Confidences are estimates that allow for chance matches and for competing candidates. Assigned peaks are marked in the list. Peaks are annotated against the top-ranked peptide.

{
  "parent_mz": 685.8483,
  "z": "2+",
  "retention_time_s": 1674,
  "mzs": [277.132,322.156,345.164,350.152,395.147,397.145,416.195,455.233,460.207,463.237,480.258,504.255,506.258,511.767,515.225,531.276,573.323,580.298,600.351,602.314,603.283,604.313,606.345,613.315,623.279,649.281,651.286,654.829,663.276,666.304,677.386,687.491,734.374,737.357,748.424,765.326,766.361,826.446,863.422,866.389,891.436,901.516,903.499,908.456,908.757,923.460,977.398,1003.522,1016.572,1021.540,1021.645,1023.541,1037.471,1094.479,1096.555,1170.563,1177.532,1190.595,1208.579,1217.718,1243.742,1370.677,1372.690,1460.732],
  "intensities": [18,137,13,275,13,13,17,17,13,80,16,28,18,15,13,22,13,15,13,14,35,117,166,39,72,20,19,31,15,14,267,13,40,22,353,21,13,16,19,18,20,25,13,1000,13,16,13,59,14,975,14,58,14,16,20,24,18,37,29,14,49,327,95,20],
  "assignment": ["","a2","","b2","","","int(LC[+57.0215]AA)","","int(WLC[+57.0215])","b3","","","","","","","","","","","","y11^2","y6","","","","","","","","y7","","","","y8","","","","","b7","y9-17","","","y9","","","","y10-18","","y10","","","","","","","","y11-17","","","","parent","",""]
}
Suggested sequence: YWLC[+57.0215]AATTSGIK (confident, 99%)
PTMs: carbamidomethylation on C4 | Error: +8.8 ppm | Explained intensity: 78% | Bond coverage: 7 of 11 | Order not shown by the fragments: T8-K12

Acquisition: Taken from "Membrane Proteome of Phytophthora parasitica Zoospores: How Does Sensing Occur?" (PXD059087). The sample originates from Phytophthora nicotianae. The sample: material: zoospore flagella membrane fraction; time: zoospore stage; medium: V8 liquid medium, then 2% water agar for 7 days, zoospores released in water; extract: membrane-enriched (Mem-PER), SDS-PAGE gel band in-gel tryptic digest. The proteins had been digested by trypsin. For these measurements the instrument was timsTOF Pro.